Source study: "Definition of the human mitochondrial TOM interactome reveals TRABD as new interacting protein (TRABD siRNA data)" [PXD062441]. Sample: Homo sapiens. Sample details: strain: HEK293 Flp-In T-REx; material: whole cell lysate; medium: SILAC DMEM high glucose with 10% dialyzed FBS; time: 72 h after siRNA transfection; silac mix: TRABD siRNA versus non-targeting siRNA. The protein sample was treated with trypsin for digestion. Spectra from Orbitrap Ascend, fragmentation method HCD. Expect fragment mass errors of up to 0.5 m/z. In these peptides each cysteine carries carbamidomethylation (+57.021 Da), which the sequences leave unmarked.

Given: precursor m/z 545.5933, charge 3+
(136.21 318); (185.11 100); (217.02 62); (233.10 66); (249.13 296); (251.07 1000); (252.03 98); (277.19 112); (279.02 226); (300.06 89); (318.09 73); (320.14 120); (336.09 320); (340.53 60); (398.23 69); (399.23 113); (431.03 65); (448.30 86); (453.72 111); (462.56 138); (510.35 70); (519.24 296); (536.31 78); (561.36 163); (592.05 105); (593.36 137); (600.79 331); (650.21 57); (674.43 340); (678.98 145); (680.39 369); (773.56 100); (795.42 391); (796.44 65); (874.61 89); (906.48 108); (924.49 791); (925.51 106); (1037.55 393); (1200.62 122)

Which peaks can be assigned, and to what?
y1 at 185.11, y3 at 399.23, y4 at 536.31, y5 at 593.36, y6 at 680.39, y7 at 795.42, y7++ at 398.23, y8 at 924.49, y8++ at 462.56, y9 at 1037.55, y9++ at 519.24, y10 at 1200.62, y10++ at 600.79, y11++ at 650.21, y12++ at 678.98, b2 at 279.02, b3 at 336.09, y8-H2O at 906.48, y8-H2O++ at 453.72, y9-H2O++ at 510.35, y10-H2O++ at 592.05, b3-H2O at 318.09, a2 at 251.07, imm(Y) at 136.21, y7 13C at 796.44, y8 13C at 925.51

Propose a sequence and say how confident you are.
DYGVYLEDSGHTLR(+10), almost certain, 99%

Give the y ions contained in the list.
y1, y3, y4, y5, y6, y7, y8, y9, y10, y11 and y12.

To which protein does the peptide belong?
Peroxiredoxin-4 (PRDX4, Q13162), residues 187 to 200.

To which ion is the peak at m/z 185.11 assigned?
The peak at m/z 185.11 comes from y1, that is, the last residue (R), charge 1+.

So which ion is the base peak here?
The peak at m/z 251.07 is a2: the first 2 residues (DY), charge 1+, minus CO.